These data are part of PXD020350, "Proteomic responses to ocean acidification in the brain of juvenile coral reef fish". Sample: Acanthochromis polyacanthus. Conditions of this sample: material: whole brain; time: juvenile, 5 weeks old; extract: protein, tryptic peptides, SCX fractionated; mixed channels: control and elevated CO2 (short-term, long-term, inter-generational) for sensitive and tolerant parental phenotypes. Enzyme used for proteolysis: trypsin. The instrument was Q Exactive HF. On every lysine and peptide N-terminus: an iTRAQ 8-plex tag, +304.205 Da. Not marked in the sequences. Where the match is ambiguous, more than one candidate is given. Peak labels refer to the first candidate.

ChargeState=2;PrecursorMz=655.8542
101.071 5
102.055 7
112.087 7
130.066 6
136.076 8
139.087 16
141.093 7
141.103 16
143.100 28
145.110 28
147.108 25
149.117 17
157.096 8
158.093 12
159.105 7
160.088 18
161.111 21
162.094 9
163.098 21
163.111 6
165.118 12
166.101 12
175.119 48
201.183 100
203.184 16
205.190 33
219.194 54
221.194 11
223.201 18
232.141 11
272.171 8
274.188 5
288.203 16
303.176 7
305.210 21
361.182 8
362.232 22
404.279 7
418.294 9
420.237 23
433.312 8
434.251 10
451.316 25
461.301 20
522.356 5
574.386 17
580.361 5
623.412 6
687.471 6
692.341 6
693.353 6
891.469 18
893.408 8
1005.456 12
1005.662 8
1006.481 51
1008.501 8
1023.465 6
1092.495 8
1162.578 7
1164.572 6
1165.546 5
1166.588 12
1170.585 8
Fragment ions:
- y1 +R, 175.119
- y2 +G, 232.141
- y8, 891.469
- b1 +D, 420.237
- y1-17, 158.093
- immonium R-17, 112.087
- intact tag, 305.210
Best hit: DTTAWTVGR
Posterior probability: 0.90
PTMs: only the fixed ones; Molecular formula: C50[13C]7H91N16[15N]O18; Calculated monoisotopic mass: 1309.6933 Da; Mass error: +0.4 ppm; Cleavages seen: 3 of 8; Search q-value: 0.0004; Taxon: Acanthochromis polyacanthus; Measured neutral mass: 1309.694 Da; Order not fixed by the main ion series: T2-V7